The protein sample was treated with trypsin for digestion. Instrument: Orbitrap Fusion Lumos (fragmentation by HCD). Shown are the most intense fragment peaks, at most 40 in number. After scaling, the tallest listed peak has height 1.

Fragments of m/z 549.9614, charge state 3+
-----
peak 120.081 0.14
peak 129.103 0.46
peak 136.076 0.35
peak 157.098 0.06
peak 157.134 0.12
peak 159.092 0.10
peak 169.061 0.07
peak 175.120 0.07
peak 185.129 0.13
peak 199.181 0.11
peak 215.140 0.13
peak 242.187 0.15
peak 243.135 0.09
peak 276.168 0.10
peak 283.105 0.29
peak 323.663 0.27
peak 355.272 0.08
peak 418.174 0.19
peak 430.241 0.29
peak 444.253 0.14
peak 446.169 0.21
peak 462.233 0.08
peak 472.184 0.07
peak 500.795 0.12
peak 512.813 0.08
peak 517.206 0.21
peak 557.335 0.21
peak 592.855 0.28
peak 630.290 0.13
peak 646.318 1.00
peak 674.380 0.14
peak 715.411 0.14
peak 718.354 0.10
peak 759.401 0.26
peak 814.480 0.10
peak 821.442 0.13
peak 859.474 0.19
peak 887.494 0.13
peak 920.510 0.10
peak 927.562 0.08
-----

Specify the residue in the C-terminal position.
Arginine (R)

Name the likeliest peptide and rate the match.
EGNYAIIKLPSGETR (0.99)

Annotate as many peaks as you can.
m/z 646.318: y6+
m/z 136.076: imm(Y)
m/z 283.105: b3-H2O+
m/z 592.855: y11++
m/z 323.663: y6++
m/z 759.401: y7+
m/z 446.169: b4-H2O+
m/z 517.206: b5-H2O+
m/z 557.335: y10++
m/z 242.187: internal-IK
m/z 444.253: y8++
m/z 630.290: b6-H2O+
m/z 185.129: internal-AI
m/z 887.494: y8+
m/z 157.134: internal-AI-CO
m/z 500.795: y9++
m/z 276.168: y2+
m/z 355.272: internal-IIK
m/z 462.233: y4+
m/z 169.061: b2-H2O+
m/z 175.120: y1+